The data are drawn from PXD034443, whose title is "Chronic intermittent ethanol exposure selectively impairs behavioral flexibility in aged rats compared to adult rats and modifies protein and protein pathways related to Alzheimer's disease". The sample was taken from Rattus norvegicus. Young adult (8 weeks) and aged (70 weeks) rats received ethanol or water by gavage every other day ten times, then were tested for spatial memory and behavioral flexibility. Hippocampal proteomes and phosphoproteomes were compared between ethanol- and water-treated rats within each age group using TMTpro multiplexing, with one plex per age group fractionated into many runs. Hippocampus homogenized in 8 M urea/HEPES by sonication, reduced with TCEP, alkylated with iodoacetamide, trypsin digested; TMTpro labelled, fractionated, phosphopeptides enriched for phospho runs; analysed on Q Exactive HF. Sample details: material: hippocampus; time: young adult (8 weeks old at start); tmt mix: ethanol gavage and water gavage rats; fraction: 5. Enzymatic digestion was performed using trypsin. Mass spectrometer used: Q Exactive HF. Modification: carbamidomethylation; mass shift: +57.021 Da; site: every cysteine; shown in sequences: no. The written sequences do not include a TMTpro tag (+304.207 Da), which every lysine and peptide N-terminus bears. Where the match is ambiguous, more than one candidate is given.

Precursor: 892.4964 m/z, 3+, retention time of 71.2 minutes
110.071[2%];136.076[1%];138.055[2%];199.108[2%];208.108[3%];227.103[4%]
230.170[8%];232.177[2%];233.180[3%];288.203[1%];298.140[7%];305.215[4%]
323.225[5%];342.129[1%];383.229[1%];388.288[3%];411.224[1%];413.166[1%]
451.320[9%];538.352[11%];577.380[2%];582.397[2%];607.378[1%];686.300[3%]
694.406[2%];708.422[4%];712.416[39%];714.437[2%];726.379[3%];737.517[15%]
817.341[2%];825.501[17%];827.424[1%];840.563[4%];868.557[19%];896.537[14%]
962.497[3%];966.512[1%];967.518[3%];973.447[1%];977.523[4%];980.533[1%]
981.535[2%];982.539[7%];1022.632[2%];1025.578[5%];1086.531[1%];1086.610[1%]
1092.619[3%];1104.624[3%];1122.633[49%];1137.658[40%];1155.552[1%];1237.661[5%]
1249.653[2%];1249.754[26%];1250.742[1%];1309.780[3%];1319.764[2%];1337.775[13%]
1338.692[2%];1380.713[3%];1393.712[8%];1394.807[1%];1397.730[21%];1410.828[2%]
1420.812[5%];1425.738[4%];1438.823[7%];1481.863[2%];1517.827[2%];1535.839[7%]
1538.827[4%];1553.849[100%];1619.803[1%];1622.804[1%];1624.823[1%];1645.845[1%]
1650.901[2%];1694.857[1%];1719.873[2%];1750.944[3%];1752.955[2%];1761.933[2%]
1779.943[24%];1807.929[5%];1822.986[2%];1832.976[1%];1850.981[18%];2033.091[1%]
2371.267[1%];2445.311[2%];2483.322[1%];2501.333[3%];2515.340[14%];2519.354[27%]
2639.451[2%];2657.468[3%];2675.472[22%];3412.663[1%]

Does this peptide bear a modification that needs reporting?
No.

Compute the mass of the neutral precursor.
Result 2674.467 Da; calc: (m/z − 1.00728) × 3.

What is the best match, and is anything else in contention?
* KMPGDLSTDPEALSSSK [99%]

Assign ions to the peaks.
{"int. PE-28": 199.108, "int. PE": 227.103, "int. PEA": 298.140, "tag ion": 305.215, "int. DPE": 342.129, "int. PEAL": 411.224, "int. DPEA": 413.166, "y1": 451.320, "y2": 538.352, "y3-18": 607.378, "y4-18": 694.406, "y4": 712.416, "b1": 737.517, "y5": 825.501, "y13^2": 827.424, "a2": 840.563, "b2": 868.557, "y6": 896.537, "b13^2": 982.539, "b4": 1022.632, "y7": 1025.578, "y8-18": 1104.624, "y8": 1122.633, "b5": 1137.658, "y9": 1237.661, "b6": 1250.742, "a7": 1309.780, "b7-18": 1319.764, "b7": 1337.775, "a8": 1410.828, "b8-18": 1420.812, "y11": 1425.738, "b8": 1438.823, "b9-18": 1535.839, "y12": 1538.827, "b9": 1553.849, "b10": 1650.901, "b11-18": 1761.933, "b11": 1779.943, "y15": 1807.929, "a12": 1822.986, "b12-18": 1832.976, "b12": 1850.981, "b14-18": 2033.091, "p": 2675.472}

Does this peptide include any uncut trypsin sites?
1: after K1.

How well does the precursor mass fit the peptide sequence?
By calculation the m/z is 892.4962, which means an error of +0.2 ppm.